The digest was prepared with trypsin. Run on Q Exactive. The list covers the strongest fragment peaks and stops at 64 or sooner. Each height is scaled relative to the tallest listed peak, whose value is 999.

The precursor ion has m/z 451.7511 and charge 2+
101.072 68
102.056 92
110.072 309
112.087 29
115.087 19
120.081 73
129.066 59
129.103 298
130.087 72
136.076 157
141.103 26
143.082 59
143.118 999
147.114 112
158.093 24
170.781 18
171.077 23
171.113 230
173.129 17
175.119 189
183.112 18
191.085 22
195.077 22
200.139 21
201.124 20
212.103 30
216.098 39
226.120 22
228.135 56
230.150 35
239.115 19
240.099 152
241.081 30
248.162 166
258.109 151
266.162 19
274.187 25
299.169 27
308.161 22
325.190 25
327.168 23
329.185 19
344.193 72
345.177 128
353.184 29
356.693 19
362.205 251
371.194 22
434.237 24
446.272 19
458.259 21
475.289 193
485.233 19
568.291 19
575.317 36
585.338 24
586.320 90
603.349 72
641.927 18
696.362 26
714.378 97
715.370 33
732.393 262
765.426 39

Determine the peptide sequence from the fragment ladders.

Since the precursor at m/z 451.7511 has charge 2+, its neutral mass is 901.488 Da.

y series | from C-terminus | start H2O + H+ (19.018):
y1 147.114: +128.096 = K
y2 248.162: +101.048 = T
y3 362.205: +114.043 = N
y4 475.289: +113.084 = L/I
y5 603.349: +128.060 = Q
y6 732.393: +129.044 = E
Remainder from the last y ion to MH+: 170.10 = maybe A + V, or G + L/I; order not shown

These singly charged ions give only part of the sequence: [170.10]EQLNTK. L is written for L/I.

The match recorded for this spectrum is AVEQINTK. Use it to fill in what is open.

Gap 170.10 -> AV (170.106)
The whole peptide comes to 901.487 Da, against 901.488 measured.

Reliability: confident
Fragment ions: {"101.07": "Imm-Q", "102.06": "Imm-E", "129.10": "y1-18", "130.09": "y1-17", "143.12": "a2", "147.11": "y1", "171.11": "b2", "200.14": "internal IN-28", "216.10": "internal NT", "228.14": "internal IN", "230.15": "y2-18", "240.10": "internal EQ-18", "248.16": "y2", "258.11": "internal EQ", "329.19": "internal INT", "344.19": "y3-18", "345.18": "y3-17", "353.18": "internal EQI-18", "362.21": "y3", "371.19": "internal EQI", "458.26": "y4-17", "475.29": "y4", "585.34": "y5-18", "586.32": "y5-17", "603.35": "y5", "714.38": "y6-18", "715.37": "y6-17", "732.39": "y6"}